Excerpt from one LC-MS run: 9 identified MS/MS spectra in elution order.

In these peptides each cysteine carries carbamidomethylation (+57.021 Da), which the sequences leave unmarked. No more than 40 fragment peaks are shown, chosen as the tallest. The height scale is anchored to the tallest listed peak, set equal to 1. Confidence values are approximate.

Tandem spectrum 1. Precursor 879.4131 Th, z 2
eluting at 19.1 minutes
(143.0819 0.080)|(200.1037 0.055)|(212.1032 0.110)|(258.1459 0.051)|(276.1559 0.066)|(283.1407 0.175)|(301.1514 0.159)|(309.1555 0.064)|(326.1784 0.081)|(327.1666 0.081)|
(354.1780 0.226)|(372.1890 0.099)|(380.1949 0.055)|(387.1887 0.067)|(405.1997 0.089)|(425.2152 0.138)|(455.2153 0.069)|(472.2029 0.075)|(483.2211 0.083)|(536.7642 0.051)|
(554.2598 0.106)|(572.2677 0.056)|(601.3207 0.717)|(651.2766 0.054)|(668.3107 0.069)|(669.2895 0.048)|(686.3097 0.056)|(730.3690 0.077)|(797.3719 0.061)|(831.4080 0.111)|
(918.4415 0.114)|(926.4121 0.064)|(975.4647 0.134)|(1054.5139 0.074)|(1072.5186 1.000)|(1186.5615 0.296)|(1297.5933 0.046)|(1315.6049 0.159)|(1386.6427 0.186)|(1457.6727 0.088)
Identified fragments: 276.1559 = y2 +EK | 405.1997 = y3 +E | 601.3207 = y5 +PV | 730.3690 = y6 +E | 831.4080 = y7 +T | 918.4415 = y8 +S | 975.4647 = y9 +G | 1072.5186 = y10 +P | 536.7642 = y10^2 | 1186.5615 = y11 +N | 1315.6049 = y12 +E | 1386.6427 = y13 +A | 1457.6727 = y14 +A | 143.0819 = b2 +AA | 200.1037 = b3 +G | 301.1514 = b4 +T | 372.1890 = b5 +A | 572.2677 = b7 +AE | 686.3097 = b8 +N | 258.1459 = y2-H2O | 387.1887 = y3-H2O | 1054.5139 = y10-H2O | 1297.5933 = y12-H2O | 283.1407 = b4-H2O | 354.1780 = b5-H2O | 425.2152 = b6-H2O | 554.2598 = b7-H2O | 669.2895 = b8-NH3 | 212.1032 = int(NP) | 455.2153 = int(EPVE) | 472.2029 = int(PGSTE)
Rank 1: AAGTAAENPGSTEPVEEK - high
Modified residues: none
Monoisotopic mass: 1756.8115 Da
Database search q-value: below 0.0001
Protein match: Mitochondrial K+-H+ exchange-related-domain-containing protein (FUG_LOCUS89329, A0A2H3HA41)
Protein positions: 257-274
Protein's organism: Gibberella zeae

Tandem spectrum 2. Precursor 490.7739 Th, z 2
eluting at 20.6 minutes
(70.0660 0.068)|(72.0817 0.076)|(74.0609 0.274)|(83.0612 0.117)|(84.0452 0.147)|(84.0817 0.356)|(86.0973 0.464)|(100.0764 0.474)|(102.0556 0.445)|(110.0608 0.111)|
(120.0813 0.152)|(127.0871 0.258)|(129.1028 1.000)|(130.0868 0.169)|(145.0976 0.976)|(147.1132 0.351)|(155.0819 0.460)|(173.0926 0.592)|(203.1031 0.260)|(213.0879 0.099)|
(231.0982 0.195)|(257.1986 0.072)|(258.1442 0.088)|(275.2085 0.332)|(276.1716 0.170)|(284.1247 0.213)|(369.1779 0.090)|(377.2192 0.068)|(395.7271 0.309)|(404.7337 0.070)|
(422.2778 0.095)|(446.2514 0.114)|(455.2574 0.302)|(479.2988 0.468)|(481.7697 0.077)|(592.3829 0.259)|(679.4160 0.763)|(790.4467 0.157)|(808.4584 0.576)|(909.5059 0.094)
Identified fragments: 147.1132 = y1 +K | 275.2085 = y2 +K | 422.2778 = y3 +F | 479.2988 = y4 +G | 592.3829 = y5 +L | 679.4160 = y6 +S | 808.4584 = y7 +E | 404.7337 = y7^2 | 909.5059 = y8 +T | 455.2574 = y8^2 | 173.0926 = b2 +AT | 129.1028 = y1-H2O | 130.0868 = y1-NH3 | 257.1986 = y2-H2O | 790.4467 = y7-H2O | 395.7271 = y7-H2O^2 | 446.2514 = y8-H2O^2 | 155.0819 = b2-H2O | 284.1247 = b3-H2O | 145.0976 = a2 | 481.7697 = p-H2O^2 | 203.1031 = int(TE-CO) | 213.0879 = int(TE-H2O) | 231.0982 = int(TE) | 258.1442 = int(SLG) | 276.1716 = int(FK) | 74.0609 = imm(T) | 84.0452 = imm(E-H2O) | 84.0817 = imm(K-NH3) | 86.0973 = imm(L/I) | 102.0556 = imm(E) | 120.0813 = imm(F)
Rank 1: ATESLGFKK - high
Modified residues: none
Monoisotopic mass: 979.5338 Da
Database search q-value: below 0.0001
Protein match: NADH-cytochrome b5 reductase (FUG_LOCUS245042, A0A2H3FXS3)
Protein positions: 292-300
Protein's organism: Gibberella zeae

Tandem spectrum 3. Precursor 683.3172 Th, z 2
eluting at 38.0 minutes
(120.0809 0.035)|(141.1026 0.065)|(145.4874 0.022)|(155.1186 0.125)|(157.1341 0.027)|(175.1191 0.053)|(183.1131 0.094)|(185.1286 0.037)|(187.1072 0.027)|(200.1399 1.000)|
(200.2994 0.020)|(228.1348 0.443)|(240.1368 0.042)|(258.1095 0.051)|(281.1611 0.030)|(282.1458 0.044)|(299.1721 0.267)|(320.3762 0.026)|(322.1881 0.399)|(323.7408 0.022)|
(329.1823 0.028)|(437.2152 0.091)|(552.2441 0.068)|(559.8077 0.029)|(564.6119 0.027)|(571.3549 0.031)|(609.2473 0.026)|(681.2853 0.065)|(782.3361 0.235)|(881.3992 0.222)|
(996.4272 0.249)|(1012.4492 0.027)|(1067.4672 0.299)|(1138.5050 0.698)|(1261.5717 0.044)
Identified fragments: 175.1191 = y1 +R | 322.1881 = y2 +F | 437.2152 = y3 +D | 552.2441 = y4 +D | 681.2853 = y5 +E | 782.3361 = y6 +T | 881.3992 = y7 +V | 996.4272 = y8 +D | 1067.4672 = y9 +A | 1138.5050 = y10 +A | 228.1348 = b2 +NI | 299.1721 = b3 +A | 281.1611 = b3-H2O | 282.1458 = b3-NH3 | 200.1399 = a2 | 157.1341 = int(IA-CO) | 185.1286 = int(IA) | 258.1095 = int(AAD) | 120.0809 = imm(F)
Rank 1: NIAADVTEDDFR - high
Modified residues: none
Monoisotopic mass: 1364.6208 Da
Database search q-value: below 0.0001
Protein match: Polyadenylate-binding protein (FUG_LOCUS728, A0A2H3G547)
Protein positions: 246-257
Protein's organism: Gibberella zeae

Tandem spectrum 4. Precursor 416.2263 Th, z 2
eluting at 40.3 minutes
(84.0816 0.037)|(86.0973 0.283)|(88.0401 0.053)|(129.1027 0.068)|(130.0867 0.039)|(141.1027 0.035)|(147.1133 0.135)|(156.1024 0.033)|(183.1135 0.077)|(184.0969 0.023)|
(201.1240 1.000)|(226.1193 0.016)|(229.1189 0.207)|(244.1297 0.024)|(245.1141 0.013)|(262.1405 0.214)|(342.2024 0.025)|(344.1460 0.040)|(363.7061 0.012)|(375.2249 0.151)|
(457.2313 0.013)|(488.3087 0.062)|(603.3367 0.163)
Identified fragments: 147.1133 = y1 +K | 262.1405 = y2 +D | 375.2249 = y3 +L | 488.3087 = y4 +I | 603.3367 = y5 +D | 229.1189 = b2 +DL | 344.1460 = b3 +D | 457.2313 = b4 +I | 129.1027 = y1-H2O | 130.0867 = y1-NH3 | 244.1297 = y2-H2O | 245.1141 = y2-NH3 | 88.0401 = a1 | 201.1240 = a2 | 342.2024 = int(LDI) | 84.0816 = imm(K-NH3) | 86.0973 = imm(L/I)
Rank 1: DLDILDK - high
Modified residues: none
Monoisotopic mass: 830.4385 Da
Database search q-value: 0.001

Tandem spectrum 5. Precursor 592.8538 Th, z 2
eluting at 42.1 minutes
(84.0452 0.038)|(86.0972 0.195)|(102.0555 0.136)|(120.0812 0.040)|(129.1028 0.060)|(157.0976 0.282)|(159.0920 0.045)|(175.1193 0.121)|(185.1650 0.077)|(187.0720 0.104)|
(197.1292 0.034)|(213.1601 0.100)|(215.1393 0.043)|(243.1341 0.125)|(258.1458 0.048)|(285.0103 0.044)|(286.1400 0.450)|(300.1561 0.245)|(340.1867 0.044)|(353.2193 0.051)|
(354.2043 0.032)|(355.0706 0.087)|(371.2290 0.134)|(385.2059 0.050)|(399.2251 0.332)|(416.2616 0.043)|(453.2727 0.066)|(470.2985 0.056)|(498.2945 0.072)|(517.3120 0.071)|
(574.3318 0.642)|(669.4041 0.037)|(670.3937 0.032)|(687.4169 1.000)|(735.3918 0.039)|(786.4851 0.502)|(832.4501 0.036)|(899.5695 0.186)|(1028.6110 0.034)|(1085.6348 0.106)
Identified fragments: 175.1193 = y1 +R | 416.2616 = y3 +IQ | 517.3120 = y4 +T | 574.3318 = y5 +G | 687.4169 = y6 +I | 786.4851 = y7 +V | 899.5695 = y8 +L | 1028.6110 = y9 +E | 1085.6348 = y10 +G | 157.0976 = b2 +VG | 286.1400 = b3 +E | 399.2251 = b4 +L | 498.2945 = b5 +V | 669.4041 = y6-H2O | 670.3937 = y6-NH3 | 129.1028 = a2 | 258.1458 = a3 | 371.2290 = a4 | 470.2985 = a5 | 185.1650 = int(LV-CO) | 187.0720 = int(GE) | 197.1292 = int(TI-H2O) | 213.1601 = int(LV) | 215.1393 = int(TI) | 243.1341 = int(EL) | 300.1561 = int(GEL) | 84.0452 = imm(E-H2O) | 86.0972 = imm(L/I) | 102.0555 = imm(E)
Rank 1: VGELVIGTIQR - high
Modified residues: none
Monoisotopic mass: 1183.6925 Da
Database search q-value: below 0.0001
Protein match: Ribosomal RNA-processing protein 40 (FUG_LOCUS55240, A0A4U9F230)
Protein positions: 120-130
Protein's organism: Gibberella zeae

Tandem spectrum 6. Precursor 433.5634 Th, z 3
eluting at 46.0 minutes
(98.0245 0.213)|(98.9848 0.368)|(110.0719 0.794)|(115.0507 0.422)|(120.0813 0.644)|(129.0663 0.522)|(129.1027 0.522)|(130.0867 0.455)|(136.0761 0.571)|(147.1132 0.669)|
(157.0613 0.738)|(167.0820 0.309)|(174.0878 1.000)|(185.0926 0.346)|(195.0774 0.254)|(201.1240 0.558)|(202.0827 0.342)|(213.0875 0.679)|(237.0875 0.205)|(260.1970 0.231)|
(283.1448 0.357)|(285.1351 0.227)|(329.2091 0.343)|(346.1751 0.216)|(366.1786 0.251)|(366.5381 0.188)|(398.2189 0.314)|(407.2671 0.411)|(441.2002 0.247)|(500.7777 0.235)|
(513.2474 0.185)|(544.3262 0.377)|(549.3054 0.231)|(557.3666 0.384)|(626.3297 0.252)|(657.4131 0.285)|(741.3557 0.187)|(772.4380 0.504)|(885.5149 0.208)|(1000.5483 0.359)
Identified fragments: 147.1132 = y1 +K | 260.1970 = y2 +L | 407.2671 = y3 +F | 544.3262 = y4 +H | 657.4131 = y5 +L | 329.2091 = y5^2 | 772.4380 = y6 +D | 885.5149 = y7 +L | 1000.5483 = y8 +D | 500.7777 = y8^2 | 549.3054 = y9^2 +P | 366.5381 = y9^3 | 202.0827 = b2 +NS | 129.1027 = y1-H2O | 130.0867 = y1-NH3 | 174.0878 = a2 | 167.0820 = int(SP-H2O) | 185.0926 = int(SP) | 213.0875 = int(PD) | 285.1351 = int(HF) | 366.1786 = int(DLH) | 398.2189 = int(LHF) | 441.2002 = int(PDLD) | 513.2474 = int(DLHF) | 110.0719 = imm(H) | 120.0813 = imm(F)
Rank 1: NSPDLDLHFLK - high
Modified residues: none
Monoisotopic mass: 1297.6667 Da
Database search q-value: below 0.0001
Protein match: Oxidoreductase (FUG_LOCUS145366, A0A679P7I8)
Protein positions: 72-82
Protein's organism: Gibberella zeae

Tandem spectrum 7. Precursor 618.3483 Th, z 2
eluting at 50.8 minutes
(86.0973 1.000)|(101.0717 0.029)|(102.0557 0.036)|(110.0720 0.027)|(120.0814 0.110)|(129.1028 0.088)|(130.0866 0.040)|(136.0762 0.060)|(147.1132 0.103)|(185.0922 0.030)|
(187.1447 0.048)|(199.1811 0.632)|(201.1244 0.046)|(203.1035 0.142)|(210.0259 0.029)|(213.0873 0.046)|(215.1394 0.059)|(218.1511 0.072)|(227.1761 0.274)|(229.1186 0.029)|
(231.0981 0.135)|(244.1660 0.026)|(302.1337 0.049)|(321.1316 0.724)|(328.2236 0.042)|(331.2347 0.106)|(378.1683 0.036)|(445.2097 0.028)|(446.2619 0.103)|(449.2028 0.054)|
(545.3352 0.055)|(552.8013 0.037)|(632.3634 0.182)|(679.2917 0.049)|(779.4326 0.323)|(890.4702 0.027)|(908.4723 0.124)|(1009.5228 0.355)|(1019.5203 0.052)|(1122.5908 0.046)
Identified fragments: 147.1132 = y1 +K | 218.1511 = y2 +A | 331.2347 = y3 +L | 446.2619 = y4 +D | 545.3352 = y5 +V | 632.3634 = y6 +S | 779.4326 = y7 +F | 908.4723 = y8 +E | 1009.5228 = y9 +T | 227.1761 = b2 +LL | 328.2236 = b3 +T | 129.1028 = y1-H2O | 130.0866 = y1-NH3 | 201.1244 = y2-NH3 | 890.4702 = y8-H2O | 552.8013 = y10-H2O^2 | 199.1811 = a2 | 187.1447 = int(LT-CO) | 203.1035 = int(TE-CO) | 213.0873 = int(TE-H2O) | 215.1394 = int(LT) | 229.1186 = int(DL) | 231.0981 = int(TE) | 302.1337 = int(SVD) | 378.1683 = int(TEF) | 449.2028 = int(FSVD) | 86.0973 = imm(L/I) | 102.0557 = imm(E) | 120.0814 = imm(F)
Rank 1: LLTEFSVDLAK - high
Modified residues: none
Monoisotopic mass: 1234.6809 Da
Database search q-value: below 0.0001
Protein match: Arginine biosynthesis bifunctional protein ArgJ, mitochondrial (FUG_LOCUS356057, A0A4E9DVG6)
Protein positions: 664-674
Protein's organism: Gibberella zeae

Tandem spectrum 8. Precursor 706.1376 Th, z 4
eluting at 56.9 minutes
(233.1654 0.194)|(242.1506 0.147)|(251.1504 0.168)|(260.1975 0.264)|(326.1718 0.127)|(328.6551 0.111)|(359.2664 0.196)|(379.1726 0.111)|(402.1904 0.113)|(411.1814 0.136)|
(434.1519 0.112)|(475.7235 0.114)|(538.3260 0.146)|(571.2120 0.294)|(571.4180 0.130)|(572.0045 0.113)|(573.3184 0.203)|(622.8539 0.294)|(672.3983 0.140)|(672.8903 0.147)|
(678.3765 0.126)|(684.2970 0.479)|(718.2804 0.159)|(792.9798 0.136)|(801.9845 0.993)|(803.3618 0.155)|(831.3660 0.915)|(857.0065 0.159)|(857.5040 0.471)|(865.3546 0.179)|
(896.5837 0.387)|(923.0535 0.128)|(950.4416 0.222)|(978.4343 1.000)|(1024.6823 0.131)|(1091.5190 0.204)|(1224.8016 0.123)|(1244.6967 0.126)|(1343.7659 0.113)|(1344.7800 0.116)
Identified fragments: 260.1975 = y2 +LK | 359.2664 = y3 +V | 571.4180 = y5 +IV | 896.5837 = y8 +PID | 1024.6823 = y9 +K | 1224.8016 = y11 +SL | 801.9845 = y15^2 | 251.1504 = b2 +IH | 411.1814 = b3 +C | 571.2120 = b4 +C | 684.2970 = b5 +L | 831.3660 = b6 +F | 978.4343 = b7 +F | 1091.5190 = b8 +I | 792.9798 = y15-H2O^2 | 857.0065 = y16-H2O^2 | 857.5040 = y16-NH3^2 | 950.4416 = a7 | 242.1506 = int(IQ) | 326.1718 = int(PID) | 379.1726 = int(PSGH) | 434.1519 = int(CCL) | 538.3260 = int(PIDIV)
Rank 1: IHCCLFFIQPSGHSLKPIDIVVLK - high
Modified residues: only the fixed ones
Monoisotopic mass: 2820.5183 Da
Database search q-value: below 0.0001
Protein match: Septin-type G domain-containing protein (FUG_LOCUS355997, A0A2H3FXA9)
Protein positions: 144-167
Protein's organism: Gibberella zeae

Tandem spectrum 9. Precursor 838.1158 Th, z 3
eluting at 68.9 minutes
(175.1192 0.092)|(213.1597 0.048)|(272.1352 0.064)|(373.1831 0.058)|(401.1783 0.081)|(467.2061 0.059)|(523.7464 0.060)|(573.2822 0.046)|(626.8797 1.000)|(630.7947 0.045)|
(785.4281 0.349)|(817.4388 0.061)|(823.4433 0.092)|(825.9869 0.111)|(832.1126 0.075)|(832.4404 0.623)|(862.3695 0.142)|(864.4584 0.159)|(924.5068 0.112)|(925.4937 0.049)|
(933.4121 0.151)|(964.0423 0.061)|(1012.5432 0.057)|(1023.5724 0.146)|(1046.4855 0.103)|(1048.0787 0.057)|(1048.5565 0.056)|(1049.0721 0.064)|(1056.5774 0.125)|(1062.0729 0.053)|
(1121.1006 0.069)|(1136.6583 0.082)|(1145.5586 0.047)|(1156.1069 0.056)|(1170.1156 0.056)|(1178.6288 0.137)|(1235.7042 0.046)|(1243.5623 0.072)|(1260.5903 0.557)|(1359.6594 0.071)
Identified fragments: 175.1192 = y1 +R | 785.4281 = y9 | 626.8797 = y13^2 | 825.9869 = y17^2 | 964.0423 = y19^2 +FE | 1056.5774 = y21^2 +NA | 1121.1006 = y22^2 +E | 1178.6288 = y23^2 +D | 272.1352 = b2 +RD | 401.1783 = b3 +E | 862.3695 = b7 | 933.4121 = b8 +A | 467.2061 = b8^2 | 1046.4855 = b9 +L | 523.7464 = b9^2 | 1145.5586 = b10 +V | 573.2822 = b10^2 | 1260.5903 = b11 +D | 630.7947 = b11^2 | 1359.6594 = b12 +V | 864.4584 = b15^2 +IVR | 1012.5432 = b19^2 | 1062.0729 = b20^2 +V | 924.5068 = y10-NH3 | 1023.5724 = y11-NH3 | 1136.6583 = y12-NH3 | 1048.0787 = y21-NH3^2 | 1170.1156 = y23-NH3^2 | 1243.5623 = b11-NH3 | 373.1831 = a3 | 832.1126 = p-H2O^3 | 832.4404 = p-NH3^3 | 213.1597 = int(LV)
Rank 1: RDENAFEALVDVIVRPAAGVGGTR - high
Modified residues: none
Monoisotopic mass: 2511.3194 Da
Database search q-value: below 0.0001
Protein match: Exoribonuclease phosphorolytic domain-containing protein (FUG_LOCUS257789, A0A2H3G415)
Protein positions: 43-66
Protein's organism: Gibberella zeae

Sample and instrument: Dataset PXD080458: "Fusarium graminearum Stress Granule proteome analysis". Taxonomy: Fusarium graminearum. The study characterises heat shock-induced stress granule-like structures in the wheat pathogen Fusarium graminearum, using purification followed by RNA-seq and proteomics. Proteins in the stress granule-enriched fraction were compared with whole-cell lysate under heat shock to find putative stress granule components, such as the mRNA export factor FgYra1. Sample details: extract: stress granule-enriched fraction. Proteolysis: trypsin. Instrument: Q Exactive.